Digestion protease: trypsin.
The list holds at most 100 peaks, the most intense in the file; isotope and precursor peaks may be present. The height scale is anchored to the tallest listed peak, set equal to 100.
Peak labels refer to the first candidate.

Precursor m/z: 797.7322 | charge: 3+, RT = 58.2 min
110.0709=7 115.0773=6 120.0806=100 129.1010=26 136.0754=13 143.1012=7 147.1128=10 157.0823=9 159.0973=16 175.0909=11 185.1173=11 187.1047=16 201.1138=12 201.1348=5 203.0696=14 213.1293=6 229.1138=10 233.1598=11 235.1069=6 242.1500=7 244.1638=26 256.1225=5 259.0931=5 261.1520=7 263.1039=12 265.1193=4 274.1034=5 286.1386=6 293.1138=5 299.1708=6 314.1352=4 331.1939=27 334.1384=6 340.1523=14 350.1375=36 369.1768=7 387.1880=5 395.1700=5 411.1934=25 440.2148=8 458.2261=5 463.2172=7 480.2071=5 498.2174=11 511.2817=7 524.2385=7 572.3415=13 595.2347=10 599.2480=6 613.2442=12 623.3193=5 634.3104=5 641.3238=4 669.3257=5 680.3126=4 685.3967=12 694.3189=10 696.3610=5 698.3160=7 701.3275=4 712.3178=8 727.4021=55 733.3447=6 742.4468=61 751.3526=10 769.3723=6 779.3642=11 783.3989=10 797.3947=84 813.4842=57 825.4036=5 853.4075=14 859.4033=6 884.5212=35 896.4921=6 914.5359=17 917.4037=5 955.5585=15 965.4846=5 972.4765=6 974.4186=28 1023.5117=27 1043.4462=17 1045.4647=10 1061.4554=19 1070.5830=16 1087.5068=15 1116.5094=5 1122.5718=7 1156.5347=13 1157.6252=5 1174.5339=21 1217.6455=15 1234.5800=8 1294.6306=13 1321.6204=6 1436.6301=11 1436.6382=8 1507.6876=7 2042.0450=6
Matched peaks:
- imm. F, 120.0806
- y(7), 742.4468
- y(8), 813.4842
- b(3), 350.1375
- y(9), 884.5212
- y(3), 331.1939
- y(2), 244.1638
- y(1)-H2O, 129.1010
- b(11), 1174.5339
- b(10), 1061.4554
- b(10)-H2O, 1043.4462
- y(11), 1070.5830
- y(10), 955.5585
- y(12), 1217.6455
- b(2), 203.0696
- b(11)-H2O, 1156.5347
- y(5), 572.3415
- int. DF, 263.1039
- b(13), 1436.6301
- y(1), 147.1128
- imm. H, 110.0709
- b(4), 463.2172
- int. IQ, 242.1500
- b(14), 1507.6876
- int. GIQ, 299.1708
- y(20), 2042.0450
- b(12), 1321.6204
- int. FDA, 334.1384
- int. DF-CO, 235.1069
- int. LGD, 286.1386
- int. LGDT, 387.1880
- int. GDT, 274.1034
Hits:
* SDFLGDTHSTIFDAAAGIQLSPK (firm, 99%)
Molecular formula: C106H163N27O36
Error: -0.3 ppm
Backbone bonds with an ion: 14 of 22
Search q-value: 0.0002